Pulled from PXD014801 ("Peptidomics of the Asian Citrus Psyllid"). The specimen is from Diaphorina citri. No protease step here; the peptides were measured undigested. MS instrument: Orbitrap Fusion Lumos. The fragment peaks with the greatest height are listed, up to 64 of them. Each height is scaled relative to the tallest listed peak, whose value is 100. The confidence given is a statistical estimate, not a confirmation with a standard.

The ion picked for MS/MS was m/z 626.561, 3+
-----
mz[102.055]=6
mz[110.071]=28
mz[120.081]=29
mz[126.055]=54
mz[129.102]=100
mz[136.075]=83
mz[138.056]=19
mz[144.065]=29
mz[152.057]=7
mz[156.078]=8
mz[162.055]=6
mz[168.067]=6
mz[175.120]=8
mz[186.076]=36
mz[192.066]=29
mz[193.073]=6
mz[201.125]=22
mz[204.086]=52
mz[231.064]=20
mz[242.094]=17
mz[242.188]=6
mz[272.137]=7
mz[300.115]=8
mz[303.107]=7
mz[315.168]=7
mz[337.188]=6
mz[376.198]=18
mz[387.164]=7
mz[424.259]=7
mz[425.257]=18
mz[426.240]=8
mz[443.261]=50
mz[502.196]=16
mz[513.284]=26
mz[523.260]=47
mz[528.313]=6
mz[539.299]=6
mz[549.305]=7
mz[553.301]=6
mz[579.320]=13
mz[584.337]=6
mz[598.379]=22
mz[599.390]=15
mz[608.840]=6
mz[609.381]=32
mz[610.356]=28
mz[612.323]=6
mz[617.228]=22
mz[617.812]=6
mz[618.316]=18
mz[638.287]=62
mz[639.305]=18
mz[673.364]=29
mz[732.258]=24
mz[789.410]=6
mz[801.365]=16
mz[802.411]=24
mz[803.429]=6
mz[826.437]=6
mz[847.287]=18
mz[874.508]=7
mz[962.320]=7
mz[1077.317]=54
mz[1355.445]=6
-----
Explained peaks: y3 = 376.198, y4 = 523.260, y5 = 638.287, y6 = 801.365, b2 = 272.137, b3 = 387.164, b4 = 502.196, b5 = 617.228, b6 = 732.258, b7 = 847.287, b8 = 962.320, b9 = 1077.317, b11 = 1355.445, b5-H2O 2+ = 300.115, imm. F = 120.081, imm. Y = 136.075
Candidate peptides:
- RDDDDDDDDYDFSRN, probability 99%
Modified residues: none
Formula: C73H100N22O37
Theoretical neutral mass: 1876.6620 Da
Intensity explained: 33%
Backbone bonds with an ion: 11 of 14
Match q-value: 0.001
Measured neutral mass: 1876.661 Da
Residues the ladder does not order: R1-D2, S13-N15